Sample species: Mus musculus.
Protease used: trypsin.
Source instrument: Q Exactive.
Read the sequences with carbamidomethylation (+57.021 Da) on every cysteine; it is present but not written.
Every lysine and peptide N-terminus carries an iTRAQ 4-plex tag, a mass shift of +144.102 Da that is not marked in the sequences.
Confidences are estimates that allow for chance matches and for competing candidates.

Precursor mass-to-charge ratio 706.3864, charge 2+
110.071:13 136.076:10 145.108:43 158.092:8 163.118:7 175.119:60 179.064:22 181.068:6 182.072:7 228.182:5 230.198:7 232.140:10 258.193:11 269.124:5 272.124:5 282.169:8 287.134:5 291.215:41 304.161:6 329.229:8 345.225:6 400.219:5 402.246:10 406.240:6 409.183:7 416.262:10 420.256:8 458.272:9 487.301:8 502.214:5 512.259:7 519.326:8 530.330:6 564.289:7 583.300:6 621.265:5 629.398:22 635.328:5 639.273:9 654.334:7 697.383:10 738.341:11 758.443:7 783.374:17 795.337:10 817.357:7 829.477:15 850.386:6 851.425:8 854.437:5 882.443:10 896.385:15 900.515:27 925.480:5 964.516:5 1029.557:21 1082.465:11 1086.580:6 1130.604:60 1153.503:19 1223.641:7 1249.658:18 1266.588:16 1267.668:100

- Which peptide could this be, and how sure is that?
  SLAAAGYDVEK
Conf.: 99%

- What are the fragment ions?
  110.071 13 ?
136.076 10 imm Y
145.108 43 intact tag
158.092 8 ?
163.118 7 ?
175.119 60 ?
179.064 22 ?
181.068 6 ?
182.072 7 ?
228.182 5 ?
230.198 7 ?
232.140 10 b1
258.193 11 ?
269.124 5 ?
272.124 5 ?
282.169 8 ?
287.134 5 ?
291.215 41 y1
304.161 6 ?
329.229 8 ?
345.225 6 b2
400.219 5 ?
402.246 10 y2-H2O
406.240 6 ?
409.183 7 ?
416.262 10 b3
420.256 8 y2
458.272 9 ?
487.301 8 b4
502.214 5 ?
512.259 7 ?
519.326 8 y3
530.330 6 ?
564.289 7 ?
583.300 6 ?
621.265 5 ?
629.398 22 ?
635.328 5 ?
639.273 9 ?
654.334 7 ?
697.383 10 precursor-H2O 2+
738.341 11 ?
758.443 7 ?
783.374 17 ?
795.337 10 ?
817.357 7 ?
829.477 15 ?
850.386 6 ?
851.425 8 ?
854.437 5 y6
882.443 10 ?
896.385 15 ?
900.515 27 ?
925.480 5 y7
964.516 5 ?
1029.557 21 ?
1082.465 11 ?
1086.580 6 ?
1130.604 60 ?
1153.503 19 ?
1223.641 7 ?
1249.658 18 ?
1266.588 16 ?
1267.668 100 ?

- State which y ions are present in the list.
  y1, y2, y3, y6 and y7.

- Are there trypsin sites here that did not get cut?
  None.